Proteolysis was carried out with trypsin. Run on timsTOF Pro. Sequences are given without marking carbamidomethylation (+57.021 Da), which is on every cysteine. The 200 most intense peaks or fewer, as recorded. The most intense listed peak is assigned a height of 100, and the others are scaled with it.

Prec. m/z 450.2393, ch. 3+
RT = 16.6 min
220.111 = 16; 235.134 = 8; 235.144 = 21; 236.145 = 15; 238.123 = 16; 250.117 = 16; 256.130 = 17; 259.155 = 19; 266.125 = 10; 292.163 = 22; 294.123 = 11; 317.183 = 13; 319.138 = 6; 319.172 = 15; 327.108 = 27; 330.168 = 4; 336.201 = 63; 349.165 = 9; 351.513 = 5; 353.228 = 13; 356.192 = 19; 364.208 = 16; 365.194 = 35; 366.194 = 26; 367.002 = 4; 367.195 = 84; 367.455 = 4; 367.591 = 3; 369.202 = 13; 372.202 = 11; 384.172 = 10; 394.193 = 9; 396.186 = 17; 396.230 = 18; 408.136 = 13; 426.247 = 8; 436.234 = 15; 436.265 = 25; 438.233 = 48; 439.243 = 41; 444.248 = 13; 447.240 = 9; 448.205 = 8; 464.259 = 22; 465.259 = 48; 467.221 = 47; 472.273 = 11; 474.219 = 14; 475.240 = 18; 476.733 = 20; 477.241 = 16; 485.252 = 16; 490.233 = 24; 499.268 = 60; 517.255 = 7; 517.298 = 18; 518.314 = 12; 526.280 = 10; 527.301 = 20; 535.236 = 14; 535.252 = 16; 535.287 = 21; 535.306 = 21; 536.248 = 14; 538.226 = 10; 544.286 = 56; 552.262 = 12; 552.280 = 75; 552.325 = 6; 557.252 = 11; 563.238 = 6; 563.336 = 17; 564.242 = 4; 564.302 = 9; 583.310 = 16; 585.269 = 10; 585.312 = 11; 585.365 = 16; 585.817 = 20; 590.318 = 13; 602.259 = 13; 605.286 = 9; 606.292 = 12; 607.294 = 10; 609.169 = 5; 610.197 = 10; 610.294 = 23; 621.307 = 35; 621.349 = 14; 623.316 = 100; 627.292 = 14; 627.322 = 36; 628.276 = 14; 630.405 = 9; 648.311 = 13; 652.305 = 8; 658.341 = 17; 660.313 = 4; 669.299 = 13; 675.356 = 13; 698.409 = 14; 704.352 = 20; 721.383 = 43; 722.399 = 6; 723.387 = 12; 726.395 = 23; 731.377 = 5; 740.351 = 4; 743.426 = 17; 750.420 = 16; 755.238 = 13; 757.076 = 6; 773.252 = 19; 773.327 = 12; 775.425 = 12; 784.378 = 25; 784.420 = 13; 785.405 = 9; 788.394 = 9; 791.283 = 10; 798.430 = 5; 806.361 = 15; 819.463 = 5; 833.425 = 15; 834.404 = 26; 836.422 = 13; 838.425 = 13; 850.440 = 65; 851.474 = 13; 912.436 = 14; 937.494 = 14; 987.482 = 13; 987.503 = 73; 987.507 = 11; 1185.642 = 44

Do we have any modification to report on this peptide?
No, nothing to report.

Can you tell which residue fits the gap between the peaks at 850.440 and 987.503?
Spacing 137.063 -> histidine (H), residue mass 137.059.

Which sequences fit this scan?
  YVVHQVANAYGK [very strong, 99%]

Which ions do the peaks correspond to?
y(6): 623.316
y(3): 367.195
y(5): 552.280
y(9): 987.503
y(8): 850.440
internal VVH: 336.201
b(4): 499.268
y(4): 438.233
y(11): 1185.642
b(5): 627.322
internal VHQ: 365.194
b(6): 726.395
b(5)-NH3: 610.294
a(2): 235.144
internal VANA: 356.192
y(5)-NH3: 535.252
internal HQVA: 436.234
y(8)-NH3: 833.425
y(6)-NH3: 606.292
y(6)-NH3 13C: 607.294
b(8)-H2O++: 447.240

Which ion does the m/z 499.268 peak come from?
The ion observed at m/z 499.268 is b(4). It represents the first 4 residues (YVVH), charge 1+.

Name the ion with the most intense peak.
m/z 623.316 is due to y(6), that is, the last 6 residues (ANAYGK), charge 1+.